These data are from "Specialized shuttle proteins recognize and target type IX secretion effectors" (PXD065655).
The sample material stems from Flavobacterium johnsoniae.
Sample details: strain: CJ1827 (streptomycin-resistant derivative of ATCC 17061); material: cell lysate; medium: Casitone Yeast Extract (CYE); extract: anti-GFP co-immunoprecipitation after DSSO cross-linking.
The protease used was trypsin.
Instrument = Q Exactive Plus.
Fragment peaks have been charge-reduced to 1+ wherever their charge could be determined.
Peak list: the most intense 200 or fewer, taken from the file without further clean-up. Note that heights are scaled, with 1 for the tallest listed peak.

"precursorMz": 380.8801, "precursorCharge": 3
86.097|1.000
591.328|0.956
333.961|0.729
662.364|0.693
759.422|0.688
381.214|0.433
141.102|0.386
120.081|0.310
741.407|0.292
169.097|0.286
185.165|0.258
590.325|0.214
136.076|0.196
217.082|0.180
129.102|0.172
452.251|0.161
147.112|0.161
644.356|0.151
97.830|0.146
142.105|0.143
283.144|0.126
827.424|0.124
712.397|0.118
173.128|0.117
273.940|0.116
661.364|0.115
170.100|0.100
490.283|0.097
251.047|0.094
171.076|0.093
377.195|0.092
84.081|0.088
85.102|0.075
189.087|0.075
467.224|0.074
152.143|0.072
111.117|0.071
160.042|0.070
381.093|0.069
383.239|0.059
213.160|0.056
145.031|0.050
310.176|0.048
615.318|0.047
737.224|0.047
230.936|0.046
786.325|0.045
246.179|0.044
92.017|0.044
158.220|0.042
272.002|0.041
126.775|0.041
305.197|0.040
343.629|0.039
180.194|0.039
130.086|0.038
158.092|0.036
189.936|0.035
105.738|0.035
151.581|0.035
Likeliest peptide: IVTDESLHVK
Match confidence: firm, 99%
Modified residues: none | Monoisotopic mass: 1139.6186 Da | Matched intensity: 21% | Bonds covered: 6 of 9 | Residues whose order the peaks leave open: I1-V2, E5-L7
Fragment annotation: imm. L/I = 86.097; a2 = 185.165; y1-18 = 129.102; y1 = 147.112; y7 = 827.424; y6 = 712.397; imm. K-17 = 84.081; y3 = 383.239; b2 = 213.160; y2 = 246.179; y1-17 = 130.086